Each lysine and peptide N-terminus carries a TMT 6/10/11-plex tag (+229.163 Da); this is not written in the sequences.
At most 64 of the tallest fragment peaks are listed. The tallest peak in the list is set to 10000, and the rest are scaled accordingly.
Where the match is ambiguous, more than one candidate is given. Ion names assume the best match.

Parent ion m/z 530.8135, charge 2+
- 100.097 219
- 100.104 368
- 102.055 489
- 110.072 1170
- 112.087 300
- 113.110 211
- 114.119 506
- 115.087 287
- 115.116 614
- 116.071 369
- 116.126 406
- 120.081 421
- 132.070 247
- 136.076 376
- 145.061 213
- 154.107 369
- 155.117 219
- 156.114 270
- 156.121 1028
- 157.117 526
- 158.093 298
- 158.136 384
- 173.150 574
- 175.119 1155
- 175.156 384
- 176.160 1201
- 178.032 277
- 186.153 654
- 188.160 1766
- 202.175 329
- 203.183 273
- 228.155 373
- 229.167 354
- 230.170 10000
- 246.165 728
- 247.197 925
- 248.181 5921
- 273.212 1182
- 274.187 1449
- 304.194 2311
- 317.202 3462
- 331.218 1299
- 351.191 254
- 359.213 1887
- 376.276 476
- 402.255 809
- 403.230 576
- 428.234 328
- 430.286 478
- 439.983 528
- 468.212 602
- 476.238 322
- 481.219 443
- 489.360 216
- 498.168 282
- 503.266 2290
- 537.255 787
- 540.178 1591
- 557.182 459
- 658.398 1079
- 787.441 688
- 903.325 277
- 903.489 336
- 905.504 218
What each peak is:
175.119: y1 +R
274.187: y2 +V
403.230: y3 +E
331.218: b1 +T
430.286: b2 +V
658.398: b4 +ID
787.441: b5 +E
158.093: y1-NH3
102.055: immonium E
112.087: immonium R-NH3
230.170: whole tag
Plausible peptides:
* TVIDEVR (60%)

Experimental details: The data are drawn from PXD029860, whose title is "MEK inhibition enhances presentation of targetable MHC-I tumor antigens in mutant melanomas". Taxon: Homo sapiens. Sample conditions: strain: SK-MEL-5; material: melanoma cells. Digestion was done with trypsin. Note that the data were acquired on Orbitrap Exploris 480 with HCD fragmentation.